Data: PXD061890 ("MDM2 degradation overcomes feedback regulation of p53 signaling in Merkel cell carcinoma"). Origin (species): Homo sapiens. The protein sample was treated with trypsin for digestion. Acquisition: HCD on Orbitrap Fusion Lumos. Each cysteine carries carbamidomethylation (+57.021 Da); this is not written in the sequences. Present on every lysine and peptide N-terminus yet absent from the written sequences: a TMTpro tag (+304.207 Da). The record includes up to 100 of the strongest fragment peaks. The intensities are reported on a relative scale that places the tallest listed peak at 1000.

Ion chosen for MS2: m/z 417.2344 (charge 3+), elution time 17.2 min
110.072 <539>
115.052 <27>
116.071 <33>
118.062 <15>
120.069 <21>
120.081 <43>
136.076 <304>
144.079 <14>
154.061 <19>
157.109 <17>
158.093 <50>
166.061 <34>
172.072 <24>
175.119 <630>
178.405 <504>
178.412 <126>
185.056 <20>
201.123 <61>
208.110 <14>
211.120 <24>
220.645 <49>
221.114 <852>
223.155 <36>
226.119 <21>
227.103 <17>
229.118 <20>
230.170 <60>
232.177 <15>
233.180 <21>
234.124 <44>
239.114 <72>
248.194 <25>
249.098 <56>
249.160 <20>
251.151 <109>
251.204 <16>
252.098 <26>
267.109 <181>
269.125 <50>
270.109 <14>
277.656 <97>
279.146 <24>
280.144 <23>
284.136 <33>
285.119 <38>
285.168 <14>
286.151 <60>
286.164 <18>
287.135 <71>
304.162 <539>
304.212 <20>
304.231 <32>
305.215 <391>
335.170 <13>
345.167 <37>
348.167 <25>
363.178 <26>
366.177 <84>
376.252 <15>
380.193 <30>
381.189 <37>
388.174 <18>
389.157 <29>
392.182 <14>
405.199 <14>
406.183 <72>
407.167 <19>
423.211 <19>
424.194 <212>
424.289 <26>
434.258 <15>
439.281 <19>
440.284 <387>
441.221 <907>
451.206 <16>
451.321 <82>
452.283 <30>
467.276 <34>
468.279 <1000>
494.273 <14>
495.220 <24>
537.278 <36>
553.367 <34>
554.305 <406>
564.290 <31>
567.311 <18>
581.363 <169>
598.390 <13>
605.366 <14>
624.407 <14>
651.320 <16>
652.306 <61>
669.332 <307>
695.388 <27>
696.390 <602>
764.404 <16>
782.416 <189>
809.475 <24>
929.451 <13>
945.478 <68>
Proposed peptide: YLDIHER (prob. 0.99)
Mods: only the fixed ones; Formula: C50[13C]7H89N13[15N]2O16; Theoretical neutral mass: 1248.6787 Da; Precursor error: +2.1 ppm; Matched intensity: 79%; Bonds covered: 6 of 6; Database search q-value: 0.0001; Source protein: Mitochondrial import inner membrane translocase subunit Tim10 (TIMM10, P62072); Location: 58-64; Taxon: Homo sapiens; Measured neutral mass: 1248.681 Da; Residues whose order the peaks leave open: none
Labelled peaks: 175.119 y1+, 304.162 y2+, 441.221 y3+, 221.114 y3++, 554.305 y4+, 277.656 y4++, 669.332 y5+, 335.170 y5++, 782.416 y6+, 468.279 b1+, 581.363 b2+, 696.390 b3+, 809.475 b4+, 157.109 y1-H2O+, 158.093 y1-NH3+, 286.151 y2-H2O+, 287.135 y2-NH3+, 423.211 y3-H2O+, 424.194 y3-NH3+, 537.278 y4-NH3+, 651.320 y5-H2O+, 652.306 y5-NH3+, 764.404 y6-H2O+, 440.284 a1+, 553.367 a2+, 201.123 internal-LD-CO, 223.155 internal-IH-CO, 229.118 internal-LD, 239.114 internal-HE-CO, 249.098 internal-HE-H2O, 251.151 internal-IH, 267.109 internal-HE, 366.177 internal-DIH, 380.193 internal-IHE, 495.220 internal-DIHE, 110.072 immonium H, 136.076 immonium Y, 305.215 cleaved tag